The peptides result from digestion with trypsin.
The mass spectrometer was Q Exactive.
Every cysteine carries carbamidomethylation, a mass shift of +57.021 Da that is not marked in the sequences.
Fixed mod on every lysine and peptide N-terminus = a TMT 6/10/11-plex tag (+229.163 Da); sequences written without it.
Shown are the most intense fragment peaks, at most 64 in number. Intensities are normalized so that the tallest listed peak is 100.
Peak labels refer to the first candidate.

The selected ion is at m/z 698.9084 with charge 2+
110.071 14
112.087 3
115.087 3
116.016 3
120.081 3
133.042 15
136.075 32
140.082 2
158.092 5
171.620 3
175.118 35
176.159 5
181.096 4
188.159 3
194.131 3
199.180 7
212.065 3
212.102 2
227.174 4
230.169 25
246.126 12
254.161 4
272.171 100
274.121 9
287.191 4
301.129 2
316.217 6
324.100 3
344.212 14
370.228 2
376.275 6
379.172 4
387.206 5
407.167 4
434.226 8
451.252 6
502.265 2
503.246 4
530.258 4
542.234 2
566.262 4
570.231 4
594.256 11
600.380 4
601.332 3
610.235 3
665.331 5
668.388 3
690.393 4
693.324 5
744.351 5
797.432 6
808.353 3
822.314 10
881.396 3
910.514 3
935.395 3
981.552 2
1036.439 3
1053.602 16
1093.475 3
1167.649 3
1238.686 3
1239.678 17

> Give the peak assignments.
mz,ion
175.12,y1+ +R
600.38,y5+
1053.60,y9+
344.21,b1+ +N
668.39,b4+ +PNL
797.43,b5+ +E
910.51,b6+ +L
981.55,b7+ +A
158.09,y1-NH3+
316.22,a1+
690.39,prec-NH3++
112.09,Imm-R-NH3
230.17,cleaved tag

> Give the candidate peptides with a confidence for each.
NPNLELAQLR (0.99)

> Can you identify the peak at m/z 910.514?
Peak at m/z 910.514, assigned b6+: the first 6 residues (NPNLEL), charge 1+.

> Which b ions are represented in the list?
b1, b4, b5, b6 and b7.